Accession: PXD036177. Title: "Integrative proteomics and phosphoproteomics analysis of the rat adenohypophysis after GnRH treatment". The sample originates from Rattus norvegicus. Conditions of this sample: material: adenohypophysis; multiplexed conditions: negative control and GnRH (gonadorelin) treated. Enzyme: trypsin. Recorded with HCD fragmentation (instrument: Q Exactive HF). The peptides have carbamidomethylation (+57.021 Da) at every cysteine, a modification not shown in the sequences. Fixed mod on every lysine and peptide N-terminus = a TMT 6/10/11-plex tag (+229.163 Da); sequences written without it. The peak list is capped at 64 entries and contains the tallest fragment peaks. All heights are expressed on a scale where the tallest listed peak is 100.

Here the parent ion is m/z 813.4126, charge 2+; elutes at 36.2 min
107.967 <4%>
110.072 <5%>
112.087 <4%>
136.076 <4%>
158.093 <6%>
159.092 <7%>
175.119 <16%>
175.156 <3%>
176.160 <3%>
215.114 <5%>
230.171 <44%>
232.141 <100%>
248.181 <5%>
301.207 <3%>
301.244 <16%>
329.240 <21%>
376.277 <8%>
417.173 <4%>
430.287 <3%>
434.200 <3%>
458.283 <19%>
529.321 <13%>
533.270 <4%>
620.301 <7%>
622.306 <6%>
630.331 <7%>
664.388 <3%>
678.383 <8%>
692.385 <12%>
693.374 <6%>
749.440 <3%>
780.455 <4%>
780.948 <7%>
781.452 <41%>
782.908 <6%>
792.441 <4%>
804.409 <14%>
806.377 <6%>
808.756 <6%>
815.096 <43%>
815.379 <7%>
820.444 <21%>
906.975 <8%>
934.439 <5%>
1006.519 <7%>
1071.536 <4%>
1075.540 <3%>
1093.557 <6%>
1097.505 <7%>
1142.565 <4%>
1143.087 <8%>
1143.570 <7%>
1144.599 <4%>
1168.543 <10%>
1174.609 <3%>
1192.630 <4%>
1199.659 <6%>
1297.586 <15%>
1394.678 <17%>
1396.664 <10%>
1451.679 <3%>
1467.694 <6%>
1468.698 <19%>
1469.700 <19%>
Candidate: VEAYQWSVSDGR [secure]
Modifications: only the fixed ones | Elemental formula: C69[13C]4H109N18[15N]O23 | Calculated mass: 1624.8048 Da | Precursor error: +3.6 ppm | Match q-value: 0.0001 | From protein: Phospholipase A-2-activating protein (Plaa, P54319) | Protein positions: 362-373 | Organism: Rattus norvegicus | Order taken from the database: S9-D10
Peak labels: 232.141 (y2); 230.171 (whole tag); 820.444 (b5); 329.240 (b1); 458.283 (b2); 1394.678 (b10); 175.119 (y1); 301.244 (a1); 1297.586 (y11); 804.409 (prec-H2O^2); 529.321 (b3); 692.385 (b4); 1168.543 (y10); 159.092 (imm(W)); 1097.505 (y9); 1006.519 (b6); 620.301 (y6); 158.093 (y1-NH3); 806.377 (y7); 1093.557 (b7); 934.439 (y8); 215.114 (y2-NH3); 417.173 (y4-NH3); 136.076 (imm(Y)); 1192.630 (b8); 112.087 (imm(R-NH3)); 533.270 (y5); 434.200 (y4); 430.287 (a2); 1075.540 (b7-H2O); 1174.609 (b8-H2O); 664.388 (a4)